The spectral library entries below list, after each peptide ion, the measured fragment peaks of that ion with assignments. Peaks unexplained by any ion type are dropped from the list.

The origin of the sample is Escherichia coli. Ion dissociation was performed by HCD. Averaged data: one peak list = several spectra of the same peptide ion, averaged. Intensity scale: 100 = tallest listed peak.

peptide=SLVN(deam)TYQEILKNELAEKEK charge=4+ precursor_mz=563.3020
173.130; 100 = a_2
187.109; 9 = int(VN(deam)-CO)
189.088; 6 = int(N(deam)T-CO)
201.125; 34 = b_2
215.104; 12 = int(VN(deam))
217.083; 5 = int(N(deam)T)
237.125; 8 = int(TY-CO)
242.188; 2 = int(LK)
258.111; 4 = int(QE)
265.120; 2 = int(TY)
276.157; 4 = y_2
292.131; 5 = int(YQ)
298.142; 2 = int(VN(deam)T-H2O)
300.194; 2 = b_3
316.153; 4 = int(VN(deam)T)
371.195; 2 = int(QEI)
404.253; 6 = y_3
421.175; 3 = int(YQE)
533.296; 5 = y_4
544.804; 5 = y_9^2+
601.346; 6 = y_10^2+
604.334; 12 = y_5
657.889; 5 = y_11^2+
713.402; 5 = y_12-H2O^2+
717.423; 6 = y_6
722.412; 12 = y_12^2+
777.436; 6 = y_13-H2O^2+
777.929; 13 = y_13-NH3^2+
786.437; 12 = y_13^2+
846.459; 4 = y_7
850.452; 2 = b_15-H2O^2+
859.463; 2 = b_15^2+
867.972; 13 = y_14^2+
909.989; 2 = y_15-NH3^2+
918.497; 13 = y_15^2+
960.505; 11 = y_8
967.005; 4 = y_16-H2O^2+
967.502; 6 = y_16-NH3^2+
976.010; 14 = y_16^2+
1088.598; 6 = y_9
1201.686; 5 = y_10
1314.774; 2 = y_11
Certainty: 99%